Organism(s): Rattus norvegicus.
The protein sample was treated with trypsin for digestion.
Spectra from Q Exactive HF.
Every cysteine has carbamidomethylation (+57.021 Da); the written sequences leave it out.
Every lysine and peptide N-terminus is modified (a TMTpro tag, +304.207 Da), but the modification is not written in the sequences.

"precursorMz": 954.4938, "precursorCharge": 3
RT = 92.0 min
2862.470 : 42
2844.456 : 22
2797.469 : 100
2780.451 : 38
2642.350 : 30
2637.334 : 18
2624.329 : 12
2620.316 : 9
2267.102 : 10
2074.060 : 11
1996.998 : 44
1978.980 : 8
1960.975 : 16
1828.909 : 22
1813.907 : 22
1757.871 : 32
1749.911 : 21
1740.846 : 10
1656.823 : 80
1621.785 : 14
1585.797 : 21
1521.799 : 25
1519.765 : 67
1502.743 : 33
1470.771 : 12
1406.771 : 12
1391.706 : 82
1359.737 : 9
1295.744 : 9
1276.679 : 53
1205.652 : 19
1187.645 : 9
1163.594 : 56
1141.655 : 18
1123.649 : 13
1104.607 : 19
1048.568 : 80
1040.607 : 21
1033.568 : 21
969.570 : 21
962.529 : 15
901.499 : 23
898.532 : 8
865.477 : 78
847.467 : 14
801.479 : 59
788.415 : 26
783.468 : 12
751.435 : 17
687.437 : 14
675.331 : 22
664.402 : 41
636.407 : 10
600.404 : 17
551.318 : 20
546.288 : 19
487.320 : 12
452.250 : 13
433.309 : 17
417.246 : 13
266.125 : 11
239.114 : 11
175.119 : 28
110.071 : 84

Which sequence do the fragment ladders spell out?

Precursor: m/z 954.4938; charge: 3+; neutral mass: 2860.460 Da.

The y series is read from the C-terminus and starts from water plus a proton (19.018):
y1 175.119: +156.101 = R
y3 417.246: +242.127 = a gap, perhaps E + L/I
y4 546.288: +129.042 = E
y5 675.331: +129.043 = E
y6 788.415: +113.084 = L/I
y7 901.499: +113.084 = L/I
y8 1048.568: +147.069 = F
y9 1163.594: +115.026 = D
y10 1276.679: +113.085 = L/I
y11 1391.706: +115.027 = D
y12 1519.765: +128.059 = Q
y13 1656.823: +137.058 = H
y14 1757.871: +101.048 = T
y15 1828.909: +71.038 = A
y17 1996.998: +168.089 = a gap, perhaps A + P
Intact peptide (MH+) less the final y ion: 864.47 = an unresolved gap

Series: b; read from: N-terminus; start: a proton (1.007):
b1 452.250: +451.243 = M(+15.99) with the terminal +304.21
b2 551.318: +99.068 = V
b3 664.402: +113.084 = L/I
b4 751.435: +87.033 = S
b5 865.477: +114.042 = N
b6 962.529: +97.052 = P
b7 1033.568: +71.039 = A
b8 1104.607: +71.039 = A
b9 1205.652: +101.045 = T
b11 1470.771: +265.119 = a gap, perhaps H + Q
b12 1585.797: +115.026 = D
b14 1813.907: +228.110 = a gap, perhaps D + L/I, or E + V, or M + P
b15 1960.975: +147.068 = F
b16 2074.060: +113.085 = L/I

So far the sequence reads M[+15.9949]VLSNPAATHQDLDFLLEE{242.127}R, with masses in place of the unread parts. L is written for L/I.

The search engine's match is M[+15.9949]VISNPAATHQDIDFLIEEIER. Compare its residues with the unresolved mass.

- IE: calculated 242.127, observed 242.127
Whole peptide: calculated 2860.460 Da, measured 2860.460.

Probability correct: 0.99
Annotation: 110.071 -> H immonium, 175.119 -> y1, 239.114 -> int(TH), 266.125 -> int(HQ), 417.246 -> y3, 452.250 -> b1, 487.320 -> b2-CH4SO, 546.288 -> y4, 551.318 -> b2, 600.404 -> b3-CH4SO, 636.407 -> a3, 664.402 -> b3, 675.331 -> y5, 687.437 -> b4-CH4SO, 751.435 -> b4, 788.415 -> y6, 801.479 -> b5-CH4SO, 847.467 -> b5-H2O, 865.477 -> b5, 898.532 -> b6-CH4SO, 901.499 -> y7, 962.529 -> b6, 969.570 -> b7-CH4SO, 1033.568 -> b7, 1040.607 -> b8-CH4SO, 1048.568 -> y8, 1104.607 -> b8, 1141.655 -> b9-CH4SO, 1163.594 -> y9, 1187.645 -> b9-H2O, 1205.652 -> b9, 1276.679 -> y10, 1391.706 -> y11, 1406.771 -> b11-CH4SO, 1470.771 -> b11, 1502.743 -> y12-NH3, 1519.765 -> y12, 1521.799 -> b12-CH4SO, 1585.797 -> b12, 1656.823 -> y13, 1740.846 -> y14-NH3, 1749.911 -> b14-CH4SO, 1757.871 -> y14, 1813.907 -> b14, 1828.909 -> y15, 1960.975 -> b15, 1978.980 -> y17-H2O, 1996.998 -> y17, 2074.060 -> b16